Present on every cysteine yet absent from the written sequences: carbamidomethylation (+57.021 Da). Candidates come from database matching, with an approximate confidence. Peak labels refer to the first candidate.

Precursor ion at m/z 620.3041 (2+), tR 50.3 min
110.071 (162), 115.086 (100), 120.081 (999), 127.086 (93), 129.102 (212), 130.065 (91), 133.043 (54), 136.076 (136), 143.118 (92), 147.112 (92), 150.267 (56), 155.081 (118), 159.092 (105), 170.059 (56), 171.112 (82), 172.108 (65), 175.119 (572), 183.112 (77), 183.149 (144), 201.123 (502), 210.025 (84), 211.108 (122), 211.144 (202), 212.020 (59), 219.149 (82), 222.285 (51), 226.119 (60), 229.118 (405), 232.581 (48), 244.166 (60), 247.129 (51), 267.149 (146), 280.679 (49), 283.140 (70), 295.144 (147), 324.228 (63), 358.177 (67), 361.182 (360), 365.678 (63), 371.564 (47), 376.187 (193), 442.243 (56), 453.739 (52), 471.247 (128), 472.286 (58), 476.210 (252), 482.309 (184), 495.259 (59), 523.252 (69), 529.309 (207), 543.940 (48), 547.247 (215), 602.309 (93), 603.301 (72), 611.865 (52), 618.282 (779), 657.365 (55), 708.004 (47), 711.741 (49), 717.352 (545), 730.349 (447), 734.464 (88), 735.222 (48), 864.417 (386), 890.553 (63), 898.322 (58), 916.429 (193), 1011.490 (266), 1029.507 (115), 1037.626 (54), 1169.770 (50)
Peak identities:
F immonium 120.081
int(VA-28) 143.118
int(VA) 171.112
y1 175.119
a2 201.123
b2-18 211.108
b2 229.118
int(FF-28) 267.149
int(FF) 295.144
b3-18 358.177
y3 361.182
b3 376.187
y4 476.210
a4 495.259
b4 523.252
y5 547.247
y6 618.282
y7 717.352
y8 864.417
y9 1011.490
Peptide: EVFFVAAN[Deamidated]GER, almost certain, 99%
Mods: deamidation on N8 | Elemental formula: C56H82N14O18 | Theoretical neutral mass: 1238.5932 Da | Cleavages seen: 8 of 10 | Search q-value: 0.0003

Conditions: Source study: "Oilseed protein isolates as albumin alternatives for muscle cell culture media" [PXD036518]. The study tests bulk oilseed protein isolates from rapeseed, cottonseed and soybean as cheap replacements for recombinant albumin in serum-free media for bovine muscle stem cells. The isolates were characterized by shotgun proteomics to relate their protein composition to their function in culture. Digestion enzyme: trypsin. Peptides were fragmented with HCD and the spectra were recorded on Orbitrap Exploris 480.